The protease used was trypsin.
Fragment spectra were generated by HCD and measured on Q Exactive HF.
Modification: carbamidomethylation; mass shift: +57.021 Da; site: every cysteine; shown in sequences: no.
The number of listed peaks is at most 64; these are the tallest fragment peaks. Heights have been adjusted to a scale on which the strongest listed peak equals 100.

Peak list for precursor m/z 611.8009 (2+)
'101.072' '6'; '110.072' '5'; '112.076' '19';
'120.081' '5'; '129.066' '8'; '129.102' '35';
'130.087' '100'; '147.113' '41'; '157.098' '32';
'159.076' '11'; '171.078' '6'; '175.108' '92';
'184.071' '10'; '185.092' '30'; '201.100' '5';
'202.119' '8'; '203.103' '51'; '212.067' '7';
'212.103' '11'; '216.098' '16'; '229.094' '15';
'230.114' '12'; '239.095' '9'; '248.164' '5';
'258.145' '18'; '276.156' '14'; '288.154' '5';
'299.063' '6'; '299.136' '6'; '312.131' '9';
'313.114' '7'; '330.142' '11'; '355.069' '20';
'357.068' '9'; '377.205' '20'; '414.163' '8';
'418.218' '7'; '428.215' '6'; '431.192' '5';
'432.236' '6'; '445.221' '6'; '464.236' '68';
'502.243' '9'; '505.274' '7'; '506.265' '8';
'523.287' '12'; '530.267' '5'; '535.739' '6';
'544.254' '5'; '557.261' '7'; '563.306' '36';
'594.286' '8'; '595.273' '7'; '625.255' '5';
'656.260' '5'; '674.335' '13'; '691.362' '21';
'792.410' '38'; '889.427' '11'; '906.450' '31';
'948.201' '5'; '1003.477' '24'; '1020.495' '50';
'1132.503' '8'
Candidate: TTNNTQVSTEK, 0.99
Elemental formula: C48H83N15O22
Peak assignments:
y1-17: 130.087
a2: 175.108
y4: 464.236
b2: 203.103
y9: 1020.495
y1: 147.113
y7: 792.410
y5: 563.306
y1-18: 129.102
y8: 906.450
b2-18: 185.092
y9-17: 1003.477
y6: 691.362
y3: 377.205
y2-18: 258.145
internal TN: 216.098
internal NN: 229.094
y2: 276.156
y6-17: 674.335
internal TQ: 230.114
internal TQ-18: 212.103
y8-17: 889.427
internal TNN: 330.142
internal TNN-18: 312.131
y9-17^2+: 502.243
internal TQ-28: 202.119
b4-17: 414.163
immonium Q: 101.072
b3-18: 299.136
y8-17^2+: 445.221
b4: 431.192
internal VST: 288.154
internal NN-28: 201.100